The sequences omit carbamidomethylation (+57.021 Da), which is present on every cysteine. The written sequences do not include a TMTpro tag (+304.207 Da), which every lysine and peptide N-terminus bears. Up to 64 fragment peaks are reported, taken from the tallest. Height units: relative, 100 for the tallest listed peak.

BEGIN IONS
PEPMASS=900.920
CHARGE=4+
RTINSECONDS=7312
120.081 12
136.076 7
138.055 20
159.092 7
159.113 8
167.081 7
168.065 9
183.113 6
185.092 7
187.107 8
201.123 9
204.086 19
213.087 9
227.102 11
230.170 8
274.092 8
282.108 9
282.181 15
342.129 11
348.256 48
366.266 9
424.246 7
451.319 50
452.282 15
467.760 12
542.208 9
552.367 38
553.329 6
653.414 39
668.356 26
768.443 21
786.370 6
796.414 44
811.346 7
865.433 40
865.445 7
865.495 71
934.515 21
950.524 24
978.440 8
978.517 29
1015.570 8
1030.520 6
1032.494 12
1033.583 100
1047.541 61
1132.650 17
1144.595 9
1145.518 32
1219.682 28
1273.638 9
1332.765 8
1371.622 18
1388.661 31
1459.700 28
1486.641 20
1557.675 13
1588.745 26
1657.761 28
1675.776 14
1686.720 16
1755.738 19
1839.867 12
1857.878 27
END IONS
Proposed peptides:
  FTDQS[+79.9663]LS[+79.9663]PEDAESLSVLSVVS[+79.9663]PDTTK [0.98]
Modified residues: phosphorylation on S5, phosphorylation on S7 and phosphorylation on S21
Chemical formula: C134[13C]14H243N30[15N]4O62P3
Calculated monoisotopic mass: 3599.6471 Da
Matched intensity: 61%
Bonds covered: 10 of 25
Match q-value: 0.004
Residues whose order the peaks leave open: S5-V20
Peak identities:
- imm. F, 120.081
- internal-SV-CO, 159.113
- internal-SL-H2O, 183.113
- internal-PD-CO, 185.092
- internal-SV, 187.107
- internal-SL, 201.123
- internal-PD, 213.087
- internal-PE, 227.102
- internal-PED, 342.129
- y5-H2O 2+, 424.246
- y1, 451.319
- b1, 452.282
- y6-H3PO4 2+, 467.760
- internal-PEDAE, 542.208
- y2, 552.367
- b2, 553.329
- y3, 653.414
- b3, 668.356
- y4, 768.443
- b4, 796.414
- b5-H3PO4, 865.433
- y5, 865.495
- y6-H3PO4, 934.515
- b6-H3PO4, 978.517
- y6, 1032.494
- y7-H3PO4, 1033.583
- y8-H3PO4, 1132.650
- b7-H3PO4, 1145.518
- y9-H3PO4, 1219.682
- y10-H3PO4, 1332.765
- b9-H3PO4, 1371.622
- b10-H3PO4, 1486.641
- b11-H3PO4, 1557.675
- b12-H3PO4, 1686.720

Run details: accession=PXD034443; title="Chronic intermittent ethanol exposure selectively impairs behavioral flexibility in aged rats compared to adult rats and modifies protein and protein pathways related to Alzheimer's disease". The sample was taken from Rattus norvegicus. The sample: material: hippocampus; time: aged (70 weeks old at start); extract: phosphopeptide enrichment; tmt mix: ethanol gavage and water gavage rats; fraction: 11. The proteins had been digested by trypsin. The mass spectrometer used for acquisition was Q Exactive HF.